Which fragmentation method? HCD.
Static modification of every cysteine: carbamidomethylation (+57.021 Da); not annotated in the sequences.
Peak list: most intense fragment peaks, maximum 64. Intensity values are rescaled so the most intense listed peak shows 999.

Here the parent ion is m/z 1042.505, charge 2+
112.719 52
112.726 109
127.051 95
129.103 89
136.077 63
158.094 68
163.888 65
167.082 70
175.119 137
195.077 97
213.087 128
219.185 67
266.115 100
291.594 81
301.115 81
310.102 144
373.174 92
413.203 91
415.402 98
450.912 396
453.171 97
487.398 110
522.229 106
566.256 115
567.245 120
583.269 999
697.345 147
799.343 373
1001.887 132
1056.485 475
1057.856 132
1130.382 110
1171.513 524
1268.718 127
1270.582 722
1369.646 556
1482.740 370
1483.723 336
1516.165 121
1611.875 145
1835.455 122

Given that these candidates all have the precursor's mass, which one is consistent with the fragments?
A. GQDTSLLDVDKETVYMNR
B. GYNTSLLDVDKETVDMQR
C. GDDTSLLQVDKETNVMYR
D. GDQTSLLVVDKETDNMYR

D fits best.

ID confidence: 99%
Peak labels: 175.12 -> y1, 583.27 -> y4, 799.34 -> y6, 1056.49 -> y8, 1171.51 -> y9, 1270.58 -> y10, 1369.65 -> y11, 1482.74 -> y12, 301.12 -> b3, 158.09 -> y1-NH3, 697.35 -> b7-H2O, 1483.72 -> b14-H2O, 373.17 -> internal DKE, 136.08 -> Imm-Y